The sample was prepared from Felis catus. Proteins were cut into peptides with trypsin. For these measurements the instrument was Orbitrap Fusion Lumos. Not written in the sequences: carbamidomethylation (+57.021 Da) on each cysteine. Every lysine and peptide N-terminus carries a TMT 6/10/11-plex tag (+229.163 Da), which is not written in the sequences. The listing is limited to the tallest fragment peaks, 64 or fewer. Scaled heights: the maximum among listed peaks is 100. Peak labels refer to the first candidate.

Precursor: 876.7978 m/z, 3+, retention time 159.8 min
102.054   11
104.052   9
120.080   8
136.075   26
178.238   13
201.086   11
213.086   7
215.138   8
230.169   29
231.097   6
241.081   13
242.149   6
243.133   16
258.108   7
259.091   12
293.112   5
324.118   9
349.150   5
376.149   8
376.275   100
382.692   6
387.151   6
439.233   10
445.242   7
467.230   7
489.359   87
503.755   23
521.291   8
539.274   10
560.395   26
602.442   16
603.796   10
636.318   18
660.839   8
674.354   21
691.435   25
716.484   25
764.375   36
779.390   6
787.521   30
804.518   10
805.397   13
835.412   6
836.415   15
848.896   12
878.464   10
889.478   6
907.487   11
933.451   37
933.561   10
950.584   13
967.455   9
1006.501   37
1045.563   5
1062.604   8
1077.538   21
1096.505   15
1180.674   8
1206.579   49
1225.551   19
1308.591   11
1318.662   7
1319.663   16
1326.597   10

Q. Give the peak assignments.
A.
ion	m/z
y1	376.28
y2	489.36
y3	602.44
y4	716.48
y5	787.52
y6	950.58
y8	1180.67
b2	521.29
b3	636.32
b4	764.38
b6	1006.50
b7	1077.54
b8	1206.58
b9	1319.66
y6-NH3	933.56
int. EA	201.09
int. ET-H2O	213.09
int. LE-CO	215.14
int. ET	231.10
int. EE-H2O	241.08
int. QL	242.15
int. LE	243.13
int. EE	259.09
int. YAN	349.15
imm(E)	102.05
imm(Y)	136.08
tag ion	230.17

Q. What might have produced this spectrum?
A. YQDQLEAEIEETYANLIK [99%]

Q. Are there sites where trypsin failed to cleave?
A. There are none.

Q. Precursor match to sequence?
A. The deviation from the calculated m/z of 876.7985 is -0.8 ppm.

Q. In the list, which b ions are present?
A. b2, b3, b4, b6, b7, b8 and b9.